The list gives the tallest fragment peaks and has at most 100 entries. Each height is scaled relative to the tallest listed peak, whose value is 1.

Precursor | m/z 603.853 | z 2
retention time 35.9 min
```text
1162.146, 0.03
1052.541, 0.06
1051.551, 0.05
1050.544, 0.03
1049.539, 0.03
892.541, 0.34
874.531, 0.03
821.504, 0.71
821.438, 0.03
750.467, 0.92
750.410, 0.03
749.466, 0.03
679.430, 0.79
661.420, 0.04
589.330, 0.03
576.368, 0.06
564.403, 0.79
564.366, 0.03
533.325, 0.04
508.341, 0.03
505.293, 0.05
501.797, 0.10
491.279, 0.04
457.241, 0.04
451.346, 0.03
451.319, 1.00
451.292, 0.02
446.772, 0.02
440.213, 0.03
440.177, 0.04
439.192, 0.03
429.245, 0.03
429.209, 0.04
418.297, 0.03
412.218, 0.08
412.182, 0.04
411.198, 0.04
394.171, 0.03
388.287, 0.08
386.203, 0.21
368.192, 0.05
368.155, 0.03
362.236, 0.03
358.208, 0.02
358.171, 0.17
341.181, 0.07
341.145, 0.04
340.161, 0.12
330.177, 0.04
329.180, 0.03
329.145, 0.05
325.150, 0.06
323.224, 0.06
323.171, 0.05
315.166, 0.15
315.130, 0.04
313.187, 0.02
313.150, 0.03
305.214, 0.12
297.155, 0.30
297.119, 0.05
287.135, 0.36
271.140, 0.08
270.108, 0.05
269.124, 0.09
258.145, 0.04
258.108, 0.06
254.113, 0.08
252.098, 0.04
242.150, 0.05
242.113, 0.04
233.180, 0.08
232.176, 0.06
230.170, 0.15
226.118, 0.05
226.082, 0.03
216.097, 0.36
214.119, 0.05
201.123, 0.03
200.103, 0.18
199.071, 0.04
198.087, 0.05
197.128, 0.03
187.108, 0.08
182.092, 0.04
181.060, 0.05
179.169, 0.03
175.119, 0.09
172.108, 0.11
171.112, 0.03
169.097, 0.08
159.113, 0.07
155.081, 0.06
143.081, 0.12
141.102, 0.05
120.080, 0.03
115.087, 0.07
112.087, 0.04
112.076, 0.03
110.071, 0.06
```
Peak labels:
| m/z | ion |
|---|---|
| 115.09 | internal AA-CO |
| 143.08 | internal AA |
| 159.11 | a2 |
| 169.10 | b2-H2O |
| 172.11 | internal QA-CO |
| 187.11 | b2 |
| 198.09 | internal SQ-H2O |
| 200.10 | internal QA |
| 214.12 | internal AAA |
| 216.10 | internal SQ |
| 258.11 | internal AAD |
| 269.12 | internal SQA-H2O |
| 271.14 | internal QAA |
| 287.14 | internal SQA |
| 297.16 | b3-H2O |
| 305.21 | cleaved tag |
| 315.17 | b3 |
| 329.15 | internal AAAD |
| 358.17 | internal SQAA |
| 358.21 | a4 |
| 368.19 | b4-H2O |
| 386.20 | b4 |
| 429.25 | a5 |
| 440.21 | b5-NH3 |
| 446.77 | y6^2+ |
| 451.32 | y1 |
| 457.24 | b5 |
| 501.80 | y7-H2O^2+ |
| 564.40 | y2 |
| 661.42 | y3-H2O |
| 679.43 | y3 |
| 750.47 | y4 |
| 821.50 | y5 |
| 874.53 | y6-H2O |
| 892.54 | y6 |
Candidate peptides:
1. VSQAAADLK(+304.21) (prob. 99%)
Chemical formula: C46[13C]7H92N12[15N]2O17
Monoisotopic mass: 1205.6940 Da
Matched intensity: 72%
Cleavages seen: 7 of 8
Measured neutral mass: 1205.691 Da

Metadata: In terms of species, the sample is from Homo sapiens. Peptides were produced with trypsin as the protease. Fragmentation: HCD; instrument: Orbitrap Exploris 480.